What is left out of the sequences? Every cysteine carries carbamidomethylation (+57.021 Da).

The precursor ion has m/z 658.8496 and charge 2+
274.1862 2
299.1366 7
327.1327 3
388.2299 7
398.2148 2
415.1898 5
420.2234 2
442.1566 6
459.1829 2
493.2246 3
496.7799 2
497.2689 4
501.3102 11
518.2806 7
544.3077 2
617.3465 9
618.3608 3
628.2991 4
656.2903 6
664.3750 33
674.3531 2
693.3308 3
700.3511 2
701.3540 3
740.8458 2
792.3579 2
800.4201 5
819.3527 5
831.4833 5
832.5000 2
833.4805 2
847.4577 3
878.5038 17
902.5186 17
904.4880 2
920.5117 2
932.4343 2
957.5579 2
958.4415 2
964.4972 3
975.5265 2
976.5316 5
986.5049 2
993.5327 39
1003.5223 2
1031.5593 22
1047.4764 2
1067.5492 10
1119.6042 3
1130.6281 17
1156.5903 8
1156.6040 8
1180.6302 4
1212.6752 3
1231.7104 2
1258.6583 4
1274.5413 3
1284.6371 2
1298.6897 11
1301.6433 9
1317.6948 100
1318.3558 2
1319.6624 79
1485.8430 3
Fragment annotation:
- y4, 518.2806
- y5 +V, 617.3465
- y6 +K(+86.04), 831.4833
- y7 +A, 902.5186
- y8 +E, 1031.5593
- y9 +V, 1130.6281
- b6, 700.3511
Plausible peptides:
#1 GEVEAK(+86.04)VEELK	fairly high
Modifications: hydroxyisobutyrylation on K6
Theoretical neutral mass: 1315.6871 Da
Precursor error: -1.9 ppm
Explained intensity: 15%
Cleavages seen: 6 of 10
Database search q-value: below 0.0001
Precursor neutral mass: 1315.685 Da
Order taken from the database: G1-E2, E8-K11

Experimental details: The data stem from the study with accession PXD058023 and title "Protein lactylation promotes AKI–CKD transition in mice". Sample: Mus musculus. Recorded for this sample: material: kidney. For digestion, trypsin was used. Note that the instrument was timsTOF Pro. Multiply charged fragments may be listed at their singly charged m/z, since the data were charge-deconvoluted.